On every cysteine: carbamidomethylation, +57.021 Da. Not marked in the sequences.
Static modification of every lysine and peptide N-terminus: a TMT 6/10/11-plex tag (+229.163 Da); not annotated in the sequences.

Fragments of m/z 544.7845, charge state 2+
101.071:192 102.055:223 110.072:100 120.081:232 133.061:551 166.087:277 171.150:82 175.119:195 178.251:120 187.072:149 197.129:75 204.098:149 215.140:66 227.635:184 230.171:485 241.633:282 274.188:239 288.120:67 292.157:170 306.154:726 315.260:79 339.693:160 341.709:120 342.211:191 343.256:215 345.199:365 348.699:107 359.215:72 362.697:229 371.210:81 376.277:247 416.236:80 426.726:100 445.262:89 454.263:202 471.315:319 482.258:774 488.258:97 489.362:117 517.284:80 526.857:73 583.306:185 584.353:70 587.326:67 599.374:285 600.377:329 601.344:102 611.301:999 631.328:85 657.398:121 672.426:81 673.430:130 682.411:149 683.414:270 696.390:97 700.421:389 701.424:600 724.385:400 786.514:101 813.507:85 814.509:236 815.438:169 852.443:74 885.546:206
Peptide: DHELQAF (0.95)
Mods: only the fixed ones | Elemental formula: C46[13C]4H74N11[15N]O15 | Matched intensity: 36% | Bonds covered: 6 of 6 | Protein match: Glutamyl-tRNA(Gln) amidotransferase subunit A (gatA, B8FXM3) | Precursor neutral mass: 1087.554 Da | Cleavage: one end was not made by the enzyme
Identified fragments:
101.071 192 Q immonium
102.055 223 E immonium
110.072 100 H immonium
120.081 232 F immonium
133.061 551 unknown
166.087 277 y1
171.150 82 unknown
175.119 195 unknown
178.251 120 unknown
187.072 149 unknown
197.129 75 unknown
204.098 149 unknown
215.140 66 unknown
227.635 184 unknown
230.171 485 intact tag
241.633 282 unknown
274.188 239 unknown
288.120 67 unknown
292.157 170 unknown
306.154 726 unknown
315.260 79 unknown
339.693 160 unknown
341.709 120 unknown
342.211 191 unknown
343.256 215 unknown
345.199 365 b1
348.699 107 unknown
359.215 72 unknown
362.697 229 b4^2
371.210 81 unknown
376.277 247 unknown
416.236 80 unknown
426.726 100 b5^2
445.262 89 unknown
454.263 202 a2
471.315 319 unknown
482.258 774 b2
488.258 97 unknown
489.362 117 unknown
517.284 80 unknown
526.857 73 unknown
583.306 185 a3
584.353 70 unknown
587.326 67 unknown
599.374 285 unknown
600.377 329 unknown
601.344 102 unknown
611.301 999 b3
631.328 85 unknown
657.398 121 unknown
672.426 81 unknown
673.430 130 unknown
682.411 149 unknown
683.414 270 unknown
696.390 97 a4
700.421 389 unknown
701.424 600 unknown
724.385 400 b4
786.514 101 unknown
813.507 85 unknown
814.509 236 unknown
815.438 169 unknown
852.443 74 b5
885.546 206 unknown

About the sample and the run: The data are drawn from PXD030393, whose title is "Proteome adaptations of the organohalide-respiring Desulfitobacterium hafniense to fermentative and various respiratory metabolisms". The sample was taken from Desulfitobacterium hafniense DCB-2. Sample details: strain: DCB-2; material: cells; extract: OFF-Gel peptide fraction; fraction: 01. Digestion was done with trypsin. The measurements used Orbitrap Fusion Lumos as the mass spectrometer and HCD for fragmentation.